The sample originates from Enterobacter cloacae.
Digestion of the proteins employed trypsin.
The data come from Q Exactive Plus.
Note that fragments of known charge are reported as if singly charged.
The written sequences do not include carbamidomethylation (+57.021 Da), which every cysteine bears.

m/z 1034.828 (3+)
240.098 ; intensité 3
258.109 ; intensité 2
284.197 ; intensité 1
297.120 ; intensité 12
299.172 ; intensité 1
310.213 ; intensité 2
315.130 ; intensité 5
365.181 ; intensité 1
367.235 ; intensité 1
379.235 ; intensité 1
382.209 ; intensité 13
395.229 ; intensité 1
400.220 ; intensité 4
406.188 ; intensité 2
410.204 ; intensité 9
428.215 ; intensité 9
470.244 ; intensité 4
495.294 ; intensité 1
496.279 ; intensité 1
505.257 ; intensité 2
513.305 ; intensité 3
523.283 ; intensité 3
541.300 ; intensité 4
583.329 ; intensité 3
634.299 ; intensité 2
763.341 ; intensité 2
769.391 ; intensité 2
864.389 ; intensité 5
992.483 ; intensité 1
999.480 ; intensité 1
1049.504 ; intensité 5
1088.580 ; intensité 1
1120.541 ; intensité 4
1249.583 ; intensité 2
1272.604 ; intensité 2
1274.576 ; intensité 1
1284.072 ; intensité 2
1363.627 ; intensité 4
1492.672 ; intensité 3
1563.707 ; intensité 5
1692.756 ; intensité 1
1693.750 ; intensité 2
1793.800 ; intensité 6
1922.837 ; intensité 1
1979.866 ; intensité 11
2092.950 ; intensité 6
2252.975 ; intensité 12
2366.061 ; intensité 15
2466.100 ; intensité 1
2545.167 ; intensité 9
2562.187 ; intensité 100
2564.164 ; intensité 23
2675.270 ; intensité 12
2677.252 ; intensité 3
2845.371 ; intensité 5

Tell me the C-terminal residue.
Residue: arginine (R).

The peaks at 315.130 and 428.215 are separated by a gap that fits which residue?
A residue mass of 113.084, that of leucine or isoleucine (L/I), matches the observed gap of 113.085.

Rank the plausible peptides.
EQGLIPVLCIGETEAENEAGKTEEVCAR (0.99)

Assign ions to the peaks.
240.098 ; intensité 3 b_2-H2O
258.109 ; intensité 2 b_2
284.197 ; intensité 1 GLI internal
297.120 ; intensité 12 b_3-H2O
299.172 ; intensité 1 QGL internal
310.213 ; intensité 2 IPV internal
315.130 ; intensité 5 b_3
365.181 ; intensité 1 ?
367.235 ; intensité 1 ?
379.235 ; intensité 1 ?
382.209 ; intensité 13 ?
395.229 ; intensité 1 ?
400.220 ; intensité 4 a_4
406.188 ; intensité 2 y_3
410.204 ; intensité 9 b_4-H2O
428.215 ; intensité 9 b_4
470.244 ; intensité 4 PVLC internal
495.294 ; intensité 1 ?
496.279 ; intensité 1 ?
505.257 ; intensité 2 y_4
513.305 ; intensité 3 a_5
523.283 ; intensité 3 b_5-H2O
541.300 ; intensité 4 b_5
583.329 ; intensité 3 PVLCI internal
634.299 ; intensité 2 y_5
763.341 ; intensité 2 y_6
769.391 ; intensité 2 ?
864.389 ; intensité 5 y_7
992.483 ; intensité 1 y_8
999.480 ; intensité 1 ?
1049.504 ; intensité 5 y_9
1088.580 ; intensité 1 ?
1120.541 ; intensité 4 y_10
1249.583 ; intensité 2 y_11
1272.604 ; intensité 2 ?
1274.576 ; intensité 1 ?
1284.072 ; intensité 2 ?
1363.627 ; intensité 4 y_12
1492.672 ; intensité 3 y_13
1563.707 ; intensité 5 y_14
1692.756 ; intensité 1 y_15
1693.750 ; intensité 2 y_15 isotope
1793.800 ; intensité 6 y_16
1922.837 ; intensité 1 y_17
1979.866 ; intensité 11 y_18
2092.950 ; intensité 6 y_19
2252.975 ; intensité 12 y_20
2366.061 ; intensité 15 y_21
2466.100 ; intensité 1 ?
2545.167 ; intensité 9 y_23-NH3
2562.187 ; intensité 100 y_23
2564.164 ; intensité 23 ?
2675.270 ; intensité 12 y_24
2677.252 ; intensité 3 ?
2845.371 ; intensité 5 y_26

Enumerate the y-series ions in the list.
y3, y4, y5, y6, y7, y8, y9, y10, y11, y12, y13, y14, y15, y16, y17, y18, y19, y20, y21, y23, y24 and y26.

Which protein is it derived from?
Triosephosphate isomerase (tpiA, Q9Z6B9), residues 118 to 145.

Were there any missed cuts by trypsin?
1 missed: after K21.